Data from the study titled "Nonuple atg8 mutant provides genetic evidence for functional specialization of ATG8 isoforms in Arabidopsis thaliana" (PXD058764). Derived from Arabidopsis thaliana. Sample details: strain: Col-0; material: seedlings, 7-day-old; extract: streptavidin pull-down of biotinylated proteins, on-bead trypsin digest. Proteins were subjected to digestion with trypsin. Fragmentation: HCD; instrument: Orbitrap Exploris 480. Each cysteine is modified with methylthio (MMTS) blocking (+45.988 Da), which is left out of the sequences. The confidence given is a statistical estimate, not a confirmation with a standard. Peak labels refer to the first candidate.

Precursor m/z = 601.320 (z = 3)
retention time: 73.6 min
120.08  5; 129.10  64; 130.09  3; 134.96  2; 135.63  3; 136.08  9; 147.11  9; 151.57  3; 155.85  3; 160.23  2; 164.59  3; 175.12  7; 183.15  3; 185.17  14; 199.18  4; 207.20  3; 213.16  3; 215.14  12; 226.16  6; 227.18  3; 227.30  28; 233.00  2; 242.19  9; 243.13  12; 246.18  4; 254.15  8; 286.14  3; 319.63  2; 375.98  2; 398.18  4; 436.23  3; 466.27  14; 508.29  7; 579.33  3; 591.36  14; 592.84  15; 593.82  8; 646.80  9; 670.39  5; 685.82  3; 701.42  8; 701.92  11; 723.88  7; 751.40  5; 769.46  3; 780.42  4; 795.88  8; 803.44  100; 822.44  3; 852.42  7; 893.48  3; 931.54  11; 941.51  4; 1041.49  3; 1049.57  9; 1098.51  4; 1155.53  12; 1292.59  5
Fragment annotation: 147.11: y1, 246.18: y2, 751.40: y7, 822.44: y8, 893.48: y9, 1049.57: y11, 593.82: y12++, 723.88: y14++, 780.42: y15++, 243.13: b2, 129.10: y1-H2O, 130.09: y1-NH3, 215.14: a2, 136.08: immonium Y
Match: IELPYHGVAAGVGYEVK [0.99]
Modifications: none
Chemical formula: C84H128N20O24
Intensity explained: 29%
Order taken from the database: I1-E2, P4-Y5, G7-V8, G11-E15